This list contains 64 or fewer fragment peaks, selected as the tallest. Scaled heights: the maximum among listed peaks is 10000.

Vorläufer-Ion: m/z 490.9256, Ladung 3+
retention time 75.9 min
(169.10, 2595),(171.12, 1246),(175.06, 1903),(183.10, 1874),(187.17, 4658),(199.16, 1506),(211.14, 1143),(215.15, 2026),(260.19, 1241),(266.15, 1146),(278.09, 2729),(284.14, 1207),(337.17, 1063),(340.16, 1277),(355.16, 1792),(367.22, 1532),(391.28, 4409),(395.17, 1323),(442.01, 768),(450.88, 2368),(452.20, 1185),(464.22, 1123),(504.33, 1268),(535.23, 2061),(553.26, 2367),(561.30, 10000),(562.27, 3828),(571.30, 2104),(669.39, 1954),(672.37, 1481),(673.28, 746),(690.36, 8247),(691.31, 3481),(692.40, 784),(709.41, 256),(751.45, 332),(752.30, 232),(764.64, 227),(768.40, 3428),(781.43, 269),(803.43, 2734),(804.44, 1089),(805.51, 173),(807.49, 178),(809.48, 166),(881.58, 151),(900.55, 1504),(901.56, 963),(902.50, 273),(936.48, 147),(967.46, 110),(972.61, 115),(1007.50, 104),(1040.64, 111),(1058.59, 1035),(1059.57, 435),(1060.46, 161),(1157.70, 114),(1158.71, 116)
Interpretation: ESPVSAPLEGLICR (0.99)
Mods: none | Error: +0.1 ppm | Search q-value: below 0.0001 | Species: Mus musculus | Neutral mass: 1469.755 Da | Order not shown by the fragments: E1-P3, S5-A6
Peak annotations:
mz,ion
175.06,y1 +R
278.09,y2 +C
504.33,y4 +LI
561.30,y5 +G
690.36,y6 +E
803.43,y7 +L
900.55,y8 +P
450.88,y8++
1058.59,y10 +SA
1157.70,y11 +V
571.30,b6
781.43,b8 +PL
967.46,b10 +EG
260.19,y2-H2O
672.37,y6-H2O
199.16,b2-H2O
395.17,b4-H2O
553.26,b6-H2O
391.28,y3 or b8++
562.27,y5 13C
691.31,y6 13C
804.44,y7 13C
901.56,y8 13C
1059.57,y10 13C

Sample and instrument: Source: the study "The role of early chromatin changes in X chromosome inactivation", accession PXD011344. This sample is of Mus musculus origin. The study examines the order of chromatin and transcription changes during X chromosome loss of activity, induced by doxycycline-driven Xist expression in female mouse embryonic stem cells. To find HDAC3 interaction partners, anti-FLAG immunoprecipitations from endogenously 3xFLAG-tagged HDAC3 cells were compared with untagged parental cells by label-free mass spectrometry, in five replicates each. Recorded for this sample: strain: TX1072 female embryonic stem cell line or derived clone; material: embryonic stem cell nuclear extract; extract: anti-FLAG immunoprecipitation, on-bead digest. Enzyme: trypsin. Measured on Orbitrap Fusion (HCD). Fragment masses are of low resolution, good to about 0.5 m/z.